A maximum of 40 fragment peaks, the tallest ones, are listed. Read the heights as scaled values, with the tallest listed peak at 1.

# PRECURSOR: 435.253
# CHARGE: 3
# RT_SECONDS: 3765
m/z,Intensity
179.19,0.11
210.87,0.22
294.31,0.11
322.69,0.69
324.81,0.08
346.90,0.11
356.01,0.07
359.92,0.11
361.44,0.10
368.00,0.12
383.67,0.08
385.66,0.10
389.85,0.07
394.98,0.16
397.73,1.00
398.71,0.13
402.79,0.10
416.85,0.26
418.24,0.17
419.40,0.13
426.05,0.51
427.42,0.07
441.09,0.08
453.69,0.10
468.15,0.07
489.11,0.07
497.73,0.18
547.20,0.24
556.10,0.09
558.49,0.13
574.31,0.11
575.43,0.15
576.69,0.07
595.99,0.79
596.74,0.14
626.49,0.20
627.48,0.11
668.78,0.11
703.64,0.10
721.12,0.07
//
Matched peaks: 497.73 = y8^2 | 547.20 = y9^2 | 595.99 = y10^2 | 397.73 = y10^3 | 324.81 = b6-18^2
Ranking:
#1 LPVQVEHVNLR (confidence 90%)
PTMs: none
Explained intensity: 31%
Source protein: Hydrogenase iron-sulfur subunit (Defa_00590, A0ABQ0E4F5)

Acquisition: The sample was sourced from Desulfovibrio falkowii. Sample conditions: strain: G11 (DSM 7057); material: cells; medium: heterotrophic (acetate/H2/CO2/sulphate); time: late exponential phase. The protease used was trypsin. Instrument and fragmentation method: LTQ Orbitrap, CID. Fragment m/z values are accurate only to about 0.5.